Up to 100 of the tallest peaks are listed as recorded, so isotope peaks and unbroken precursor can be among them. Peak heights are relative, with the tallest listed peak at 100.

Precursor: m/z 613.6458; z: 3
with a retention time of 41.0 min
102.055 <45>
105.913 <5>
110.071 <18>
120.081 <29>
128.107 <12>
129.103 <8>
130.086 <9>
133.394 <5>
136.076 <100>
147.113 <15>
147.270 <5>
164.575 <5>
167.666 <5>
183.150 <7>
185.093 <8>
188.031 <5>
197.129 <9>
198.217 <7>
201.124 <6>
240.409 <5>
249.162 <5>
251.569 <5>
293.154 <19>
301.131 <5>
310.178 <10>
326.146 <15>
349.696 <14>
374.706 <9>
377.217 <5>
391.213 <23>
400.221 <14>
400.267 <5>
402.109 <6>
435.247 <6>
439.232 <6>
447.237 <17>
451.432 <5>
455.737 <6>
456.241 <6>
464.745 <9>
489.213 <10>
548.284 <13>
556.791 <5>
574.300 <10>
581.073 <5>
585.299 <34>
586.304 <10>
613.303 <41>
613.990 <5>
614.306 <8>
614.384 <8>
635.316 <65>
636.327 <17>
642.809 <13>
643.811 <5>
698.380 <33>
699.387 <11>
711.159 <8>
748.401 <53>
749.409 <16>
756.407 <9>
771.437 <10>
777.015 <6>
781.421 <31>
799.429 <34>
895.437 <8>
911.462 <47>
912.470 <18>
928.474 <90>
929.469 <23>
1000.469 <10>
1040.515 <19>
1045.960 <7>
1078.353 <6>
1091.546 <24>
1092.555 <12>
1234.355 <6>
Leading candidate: (ac)-LSRADLTEYLSTHYK - 99%
Molecular formula: C82H127N21O27
Precursor mass error: -3.0 ppm
Explained intensity: 75%
Protein: Cytochrome b-c1 complex subunit 1, mitochondrial (UQCRC1, P31930)
Taxon: Homo sapiens
Observed mass: 1837.916 Da
Residues whose order the peaks leave open: L1-D5
Ion assignments:
147.113,y1 +K
310.178,y2 +Y
447.237,y3 +H
548.284,y4 +T
635.316,y5 +S
748.401,y6 +L
374.706,y6(2+)
911.462,y7 +Y
456.241,y7(2+)
1040.515,y8 +E
585.299,b5
293.154,b5(2+)
698.380,b6 +L
349.696,b6(2+)
799.429,b7 +T
400.221,b7(2+)
928.474,b8 +E
464.745,b8(2+)
1091.546,b9 +Y
129.103,y1-H2O
130.086,y1-NH3
781.421,b7-H2O
391.213,b7-H2O(2+)
455.737,b8-H2O(2+)
128.107,a1
771.437,a7
201.124,LS internal
301.131,HY internal
326.146,STH internal
439.232,LSTH internal
489.213,STHY internal
102.055,E immonium
110.071,H immonium
136.076,Y immonium
586.304,b5+i
699.387,b6+i
749.409,y6+i
912.470,y7+i
929.469,b8+i
1092.555,b9+i

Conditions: Sample organism: Homo sapiens. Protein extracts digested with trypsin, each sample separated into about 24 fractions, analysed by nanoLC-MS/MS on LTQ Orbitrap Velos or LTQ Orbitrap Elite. The protein sample was treated with trypsin for digestion. Fragmentation = HCD.